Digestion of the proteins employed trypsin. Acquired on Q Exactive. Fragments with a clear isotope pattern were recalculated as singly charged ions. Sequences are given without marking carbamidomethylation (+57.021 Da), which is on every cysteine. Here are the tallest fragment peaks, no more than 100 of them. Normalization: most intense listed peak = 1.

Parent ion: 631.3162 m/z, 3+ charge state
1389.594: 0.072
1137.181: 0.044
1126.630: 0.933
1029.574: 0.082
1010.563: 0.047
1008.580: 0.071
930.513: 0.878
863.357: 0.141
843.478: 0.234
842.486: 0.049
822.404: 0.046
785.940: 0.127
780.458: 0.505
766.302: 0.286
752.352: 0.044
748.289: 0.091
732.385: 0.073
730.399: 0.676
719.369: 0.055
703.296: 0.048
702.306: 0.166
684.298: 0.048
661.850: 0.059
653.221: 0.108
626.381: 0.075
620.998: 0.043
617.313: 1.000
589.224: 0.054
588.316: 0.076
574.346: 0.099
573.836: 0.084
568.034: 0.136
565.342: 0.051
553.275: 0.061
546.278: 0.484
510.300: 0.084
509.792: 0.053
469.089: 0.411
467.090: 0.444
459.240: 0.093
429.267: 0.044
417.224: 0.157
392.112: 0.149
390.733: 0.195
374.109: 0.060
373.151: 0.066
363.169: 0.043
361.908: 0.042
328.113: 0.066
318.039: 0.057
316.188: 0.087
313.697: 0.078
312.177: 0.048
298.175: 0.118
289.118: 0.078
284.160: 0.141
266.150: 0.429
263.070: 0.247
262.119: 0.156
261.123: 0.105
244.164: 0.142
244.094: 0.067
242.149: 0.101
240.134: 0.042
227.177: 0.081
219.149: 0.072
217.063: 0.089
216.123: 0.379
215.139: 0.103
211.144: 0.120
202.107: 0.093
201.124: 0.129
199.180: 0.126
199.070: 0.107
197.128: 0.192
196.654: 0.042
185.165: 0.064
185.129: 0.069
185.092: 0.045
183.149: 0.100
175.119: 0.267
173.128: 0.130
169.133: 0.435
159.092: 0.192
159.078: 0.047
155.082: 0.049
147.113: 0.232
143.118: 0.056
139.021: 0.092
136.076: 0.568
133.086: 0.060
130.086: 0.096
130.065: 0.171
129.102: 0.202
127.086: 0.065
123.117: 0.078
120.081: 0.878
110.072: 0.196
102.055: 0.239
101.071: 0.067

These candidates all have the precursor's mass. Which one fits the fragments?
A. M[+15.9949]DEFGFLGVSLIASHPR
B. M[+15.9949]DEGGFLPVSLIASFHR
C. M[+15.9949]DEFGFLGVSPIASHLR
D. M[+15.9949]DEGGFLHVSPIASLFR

Answer: B, M[+15.9949]DEGGFLPVSLIASFHR. The counts of b and y ions that match are 3 for A, 15 for B, 3 for C and 6 for D.

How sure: near certain, 99%
Ions assigned:
E immonium	102.055
H immonium	110.072
F immonium	120.081
int. AS	159.078
int. PV-CO	169.133
int. SL-CO	173.128
y1	175.119
int. LP-CO	183.149
int. IA	185.129
int. PV	197.128
b2-CH4SO	199.070
int. LI-CO	199.180
int. SL	201.124
int. LP	211.144
int. LI	227.177
int. EGG	244.094
int. GGF	262.119
b2	263.070
int. PVS-H2O	266.150
int. PVS	284.160
y2	312.177
b3-CH4SO	328.113
b3	392.112
y3	459.240
y4	546.278
b6-CH4SO	589.224
y5	617.313
b6	653.221
b7-CH4SO	702.306
y6	730.399
b7-H2O	748.289
b7	766.302
y7	843.478
b8	863.357
y8	930.513
y9	1029.574
y10	1126.630